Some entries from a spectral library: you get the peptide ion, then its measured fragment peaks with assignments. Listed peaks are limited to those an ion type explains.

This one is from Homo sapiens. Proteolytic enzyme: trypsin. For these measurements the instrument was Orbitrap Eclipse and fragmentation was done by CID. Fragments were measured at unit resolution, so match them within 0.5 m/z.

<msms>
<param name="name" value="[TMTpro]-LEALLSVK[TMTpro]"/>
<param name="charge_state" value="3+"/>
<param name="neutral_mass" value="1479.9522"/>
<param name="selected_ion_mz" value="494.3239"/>
<mzs>319.4 366.5 376.0 423.1 451.3 452.3 457.7 466.6 507.3 550.5 618.4 637.6 638.6 731.5 913.6 914.5</mzs>
<intensities>109 273 44 140 999 381 610 371 364 207 149 176 37 127 100 71</intensities>
<assignment>"y3++" "b4++" "y4++" "b5++" "y1" "y1 isotope" "b6-H2O++" "b6++" "b7-H2O++" "y2" "b3" "y3" "y3 isotope" "b4" "b6-H2O" "b6-H2O isotope"</assignment>
</msms>
ID confidence: almost certain

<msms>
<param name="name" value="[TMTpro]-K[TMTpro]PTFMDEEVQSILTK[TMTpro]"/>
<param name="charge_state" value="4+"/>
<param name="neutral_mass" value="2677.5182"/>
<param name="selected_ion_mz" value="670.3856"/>
<mzs>451.3 452.3 552.4 553.5 729.5 737.6 760.5 794.1 843.7 847.6 907.7 942.2 951.2 998.6 1007.7</mzs>
<intensities>971 106 849 144 142 84 56 585 643 46 238 999 345 97 166</intensities>
<assignment>"y1" "y1 isotope" "y2" "y2 isotope" "b7++" "b1" "y4-H2O" "b8++" "b9++" "y5-H2O" "b10++ or a3" "b11-H2O++" "b11++" "b12-H2O++" "b12++"</assignment>
</msms>
ID confidence: almost certain

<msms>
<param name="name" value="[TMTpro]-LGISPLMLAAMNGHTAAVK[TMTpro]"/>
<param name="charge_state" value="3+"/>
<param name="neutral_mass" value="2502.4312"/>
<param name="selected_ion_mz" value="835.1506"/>
<mzs>418.3 451.3 550.6 588.4 621.4 692.6 793.6 885.7 942.2 977.6 987.6 1101.7 1232.7</mzs>
<intensities>238 583 554 255 381 510 999 281 237 659 253 282 259</intensities>
<assignment>"b1" "y1" "y2" "b3" "y3" "y4" "y5" "b6" "b16++" "b17++" "y7" "y8" "y9"</assignment>
</msms>
ID confidence: almost certain

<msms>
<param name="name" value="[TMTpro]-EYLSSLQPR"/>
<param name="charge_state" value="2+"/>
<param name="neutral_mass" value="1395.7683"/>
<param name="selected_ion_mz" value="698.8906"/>
<mzs>255.2 272.2 434.2 513.4 579.3 597.4 600.3 687.1 690.0 710.4 797.6 800.4 866.5 884.6 963.6 979.7 997.6 1125.7</mzs>
<intensities>165 174 703 254 214 691 145 556 601 225 213 348 134 352 999 274 324 880</intensities>
<assignment>"y2-NH3" "y2" "b1" "y4" "b2-H2O" "b2" "y5" "y6" "precursor-H2O++" "b3" "b4" "y7" "b5-H2O" "b5" "y8" "b6-H2O" "b6" "b7"</assignment>
</msms>
ID confidence: almost certain

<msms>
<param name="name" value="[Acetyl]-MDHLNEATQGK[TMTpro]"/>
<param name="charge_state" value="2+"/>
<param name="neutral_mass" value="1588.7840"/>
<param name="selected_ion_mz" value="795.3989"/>
<mzs>426.2 451.3 508.4 539.3 619.3 636.5 653.3 737.6 738.5 782.4 783.5 786.6 808.6 853.5 936.4 937.4 1051.6 1052.4 1064.5 1139.5 1164.7</mzs>
<intensities>275 140 647 322 97 362 234 999 162 425 117 125 141 159 215 220 988 111 254 137 141</intensities>
<assignment>"b3" "y1" "y2" "b4" "y3-NH3" "y3" "b5" "y4" "y4 isotope" "b6" "b6 isotope" "precursor-H2O++" "y5" "b7" "b8-H2O" "b8-NH3 or y6" "y7" "y7 isotope" "b9-H2O" "b10" "y8"</assignment>
</msms>
ID confidence: almost certain